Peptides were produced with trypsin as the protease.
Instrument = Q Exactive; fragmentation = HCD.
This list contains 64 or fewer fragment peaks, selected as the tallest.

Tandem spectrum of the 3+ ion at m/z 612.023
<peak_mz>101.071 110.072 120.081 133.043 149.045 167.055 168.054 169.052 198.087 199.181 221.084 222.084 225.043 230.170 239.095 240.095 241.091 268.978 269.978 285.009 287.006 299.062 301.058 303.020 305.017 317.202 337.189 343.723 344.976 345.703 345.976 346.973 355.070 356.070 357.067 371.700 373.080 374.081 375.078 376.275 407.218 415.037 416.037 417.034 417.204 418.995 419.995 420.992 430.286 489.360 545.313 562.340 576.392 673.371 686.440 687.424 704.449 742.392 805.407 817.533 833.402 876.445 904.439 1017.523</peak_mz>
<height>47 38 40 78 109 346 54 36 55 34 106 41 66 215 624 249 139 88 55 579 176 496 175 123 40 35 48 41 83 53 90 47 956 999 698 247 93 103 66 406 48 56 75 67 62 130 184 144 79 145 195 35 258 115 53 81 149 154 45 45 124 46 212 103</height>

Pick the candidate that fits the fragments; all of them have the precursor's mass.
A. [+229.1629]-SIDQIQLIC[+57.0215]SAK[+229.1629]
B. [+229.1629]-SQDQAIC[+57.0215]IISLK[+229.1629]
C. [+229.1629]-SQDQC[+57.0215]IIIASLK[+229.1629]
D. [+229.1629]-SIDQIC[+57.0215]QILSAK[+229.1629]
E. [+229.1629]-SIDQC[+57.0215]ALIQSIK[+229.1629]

E: [+229.1629]-SIDQC[+57.0215]ALIQSIK[+229.1629].

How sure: 0.99
Peak labels: {"y1": 376.275, "y2": 489.360, "y3": 576.392, "y4": 704.449, "y5": 817.533, "b1": 317.202, "b2": 430.286, "b3": 545.313, "b4": 673.371, "b5": 833.402, "b6": 904.439, "b7": 1017.523, "y4-H2O": 686.440, "y4-NH3": 687.424, "y4-H2O++": 343.723, "a5": 805.407, "a6": 876.445, "imm(Q)": 101.071, "imm(C(cam))": 133.043, "tag ion": 230.170}